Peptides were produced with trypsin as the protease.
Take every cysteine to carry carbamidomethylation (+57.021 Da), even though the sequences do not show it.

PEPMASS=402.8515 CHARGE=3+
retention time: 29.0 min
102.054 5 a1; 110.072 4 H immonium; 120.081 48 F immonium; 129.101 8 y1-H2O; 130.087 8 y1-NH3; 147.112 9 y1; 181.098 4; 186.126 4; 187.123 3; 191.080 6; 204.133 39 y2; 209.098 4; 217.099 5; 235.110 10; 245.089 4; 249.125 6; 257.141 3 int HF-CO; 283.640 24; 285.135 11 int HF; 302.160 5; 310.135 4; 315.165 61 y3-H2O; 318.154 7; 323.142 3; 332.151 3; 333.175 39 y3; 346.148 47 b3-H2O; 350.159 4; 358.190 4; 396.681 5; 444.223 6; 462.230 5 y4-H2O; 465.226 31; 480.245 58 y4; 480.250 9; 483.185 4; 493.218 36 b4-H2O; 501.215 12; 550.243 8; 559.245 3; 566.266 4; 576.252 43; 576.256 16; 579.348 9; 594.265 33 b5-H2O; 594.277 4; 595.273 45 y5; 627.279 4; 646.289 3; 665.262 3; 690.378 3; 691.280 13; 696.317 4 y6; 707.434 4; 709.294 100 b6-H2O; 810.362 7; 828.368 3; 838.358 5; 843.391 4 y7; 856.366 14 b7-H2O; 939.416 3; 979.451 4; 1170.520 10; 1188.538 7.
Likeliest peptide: EPHFTDFEGK
Confidence: secure, 99%
Mods: none
Elemental formula: C55H75N13O18
Mass error: -2.2 ppm
Observed mass: 1205.533 Da